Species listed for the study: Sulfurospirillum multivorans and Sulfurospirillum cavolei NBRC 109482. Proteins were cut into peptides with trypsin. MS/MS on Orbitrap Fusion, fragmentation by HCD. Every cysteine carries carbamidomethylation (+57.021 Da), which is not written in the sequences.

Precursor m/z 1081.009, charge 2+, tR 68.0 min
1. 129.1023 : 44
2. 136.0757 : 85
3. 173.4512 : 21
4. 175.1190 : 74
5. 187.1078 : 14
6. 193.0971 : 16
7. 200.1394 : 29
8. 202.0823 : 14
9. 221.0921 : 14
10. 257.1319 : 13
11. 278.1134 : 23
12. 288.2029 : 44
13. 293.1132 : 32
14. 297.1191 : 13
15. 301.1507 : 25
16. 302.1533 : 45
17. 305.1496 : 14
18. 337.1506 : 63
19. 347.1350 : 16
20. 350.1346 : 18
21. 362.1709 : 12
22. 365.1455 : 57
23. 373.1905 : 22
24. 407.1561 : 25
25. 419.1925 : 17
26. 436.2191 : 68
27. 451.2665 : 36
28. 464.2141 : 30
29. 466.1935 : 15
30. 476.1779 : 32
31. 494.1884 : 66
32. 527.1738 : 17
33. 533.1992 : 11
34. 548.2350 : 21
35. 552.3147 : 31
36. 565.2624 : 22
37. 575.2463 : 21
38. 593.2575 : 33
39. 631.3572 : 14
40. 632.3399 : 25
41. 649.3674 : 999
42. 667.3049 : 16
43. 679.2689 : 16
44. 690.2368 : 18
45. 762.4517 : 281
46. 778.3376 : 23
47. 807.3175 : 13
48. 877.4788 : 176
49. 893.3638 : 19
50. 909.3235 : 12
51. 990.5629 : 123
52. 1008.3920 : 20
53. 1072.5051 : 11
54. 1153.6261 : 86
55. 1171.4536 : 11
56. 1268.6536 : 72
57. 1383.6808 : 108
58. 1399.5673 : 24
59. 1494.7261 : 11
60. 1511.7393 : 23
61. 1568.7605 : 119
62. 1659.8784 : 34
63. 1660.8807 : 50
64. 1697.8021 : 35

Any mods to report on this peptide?
Negative.

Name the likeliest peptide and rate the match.
VSGGYEGQDDYLDIPTYIR - confident, 99%

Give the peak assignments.
649.3674 is y5+ | 762.4517 is y6+ | 877.4788 is y7+ | 990.5629 is y8+ | 1568.7605 is y13+ | 1383.6808 is y11+ | 1153.6261 is y9+ | 136.0757 is Imm-Y | 175.1190 is y1+ | 1268.6536 is y10+ | 436.2191 is a5+ | 365.1455 is internal SGGY | 288.2029 is y2+ | 451.2665 is y3+ | 1697.8021 is y14+ | 593.2575 is b6+ | 293.1132 is internal YE | 552.3147 is y4+ | 464.2141 is b5+ | 301.1507 is b4+ | 632.3399 is y5-NH3+ | 407.1561 is internal GGYE | 1399.5673 is b13+ | 1511.7393 is y12+ | 778.3376 is b8+ | 278.1134 is internal GGY | 565.2624 is a6+ | 575.2463 is b6-H2O+ | 1008.3920 is b10+ | 893.3638 is b9+ | 350.1346 is internal GYE | 193.0971 is internal GY-CO | 187.1078 is b2+ | 202.0823 is internal SGG | 631.3572 is y5-H2O+ | 221.0921 is internal GY | 362.1709 is internal PTY | 1072.5051 is prec-NH3++ | 1171.4536 is b11+

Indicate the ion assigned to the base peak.
The ion at m/z 649.3674 is y5+, corresponding to the last 5 residues (PTYIR), charge 1+.